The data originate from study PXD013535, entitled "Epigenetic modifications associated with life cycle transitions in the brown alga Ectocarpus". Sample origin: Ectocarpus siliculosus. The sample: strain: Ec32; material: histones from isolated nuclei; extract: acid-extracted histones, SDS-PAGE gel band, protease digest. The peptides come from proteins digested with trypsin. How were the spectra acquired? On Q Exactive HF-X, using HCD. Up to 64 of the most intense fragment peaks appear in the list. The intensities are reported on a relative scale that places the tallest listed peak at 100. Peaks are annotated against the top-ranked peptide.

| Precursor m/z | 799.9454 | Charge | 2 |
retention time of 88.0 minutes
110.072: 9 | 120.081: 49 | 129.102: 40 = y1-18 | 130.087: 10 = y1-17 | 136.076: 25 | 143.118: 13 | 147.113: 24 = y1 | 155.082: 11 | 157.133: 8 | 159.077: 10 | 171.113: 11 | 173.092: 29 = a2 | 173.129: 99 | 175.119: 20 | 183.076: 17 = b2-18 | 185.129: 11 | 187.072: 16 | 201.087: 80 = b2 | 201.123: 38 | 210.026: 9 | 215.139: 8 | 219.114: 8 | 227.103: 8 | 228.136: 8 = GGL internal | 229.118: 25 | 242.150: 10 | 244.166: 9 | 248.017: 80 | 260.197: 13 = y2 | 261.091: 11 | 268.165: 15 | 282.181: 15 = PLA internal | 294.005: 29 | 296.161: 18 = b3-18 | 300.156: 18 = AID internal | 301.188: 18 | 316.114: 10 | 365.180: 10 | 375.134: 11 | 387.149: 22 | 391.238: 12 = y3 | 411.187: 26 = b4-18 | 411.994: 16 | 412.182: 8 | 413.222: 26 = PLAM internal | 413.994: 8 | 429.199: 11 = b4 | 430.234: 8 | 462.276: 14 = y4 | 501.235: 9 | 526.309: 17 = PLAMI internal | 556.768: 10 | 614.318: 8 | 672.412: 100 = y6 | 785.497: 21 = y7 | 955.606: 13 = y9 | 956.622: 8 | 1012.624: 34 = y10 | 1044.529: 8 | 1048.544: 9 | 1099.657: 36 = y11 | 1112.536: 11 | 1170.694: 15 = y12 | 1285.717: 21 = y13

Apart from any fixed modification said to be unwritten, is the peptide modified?
No, there is none to report.

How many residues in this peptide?
Residue count: 16.

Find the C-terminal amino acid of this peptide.
Residue: lysine (K).

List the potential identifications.
1. EAIDASGGLIPLAMIK, almost certain

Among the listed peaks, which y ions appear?
y1, y2, y3, y4, y6, y7, y9, y10, y11, y12 and y13.